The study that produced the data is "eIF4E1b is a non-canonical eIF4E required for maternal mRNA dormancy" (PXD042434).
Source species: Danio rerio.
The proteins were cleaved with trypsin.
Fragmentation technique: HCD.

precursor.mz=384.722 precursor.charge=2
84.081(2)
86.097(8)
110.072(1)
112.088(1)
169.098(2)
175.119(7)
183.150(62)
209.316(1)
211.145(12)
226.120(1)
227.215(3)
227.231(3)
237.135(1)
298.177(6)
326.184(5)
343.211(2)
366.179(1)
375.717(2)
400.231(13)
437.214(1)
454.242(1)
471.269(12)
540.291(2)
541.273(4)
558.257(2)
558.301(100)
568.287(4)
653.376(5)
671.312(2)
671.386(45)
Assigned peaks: 175.12 y1, 343.21 y3, 400.23 y4, 471.27 y5, 558.30 y6, 671.39 y7, 211.15 b2, 298.18 b3, 326.18 y3-NH3, 454.24 y5-NH3, 540.29 y6-H2O, 541.27 y6-NH3, 653.38 y7-H2O, 183.15 a2, 375.72 prec-H2O++, 169.10 internal PA, 226.12 internal AGP, 86.10 imm. L/I, 112.09 imm. R-NH3
Leading candidate: PLSAGPAR, 99%
Mods: none | Chemical formula: C33H57N11O10 | Matched intensity: 93% | Backbone bonds with an ion: 6 of 7 | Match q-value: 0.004 | From protein: Eukaryotic translation initiation factor 4 gamma 3 isoform X1 (eif4g3b, A0AC58IL91) | Position in protein: 1289-1296 | Organism: Danio rerio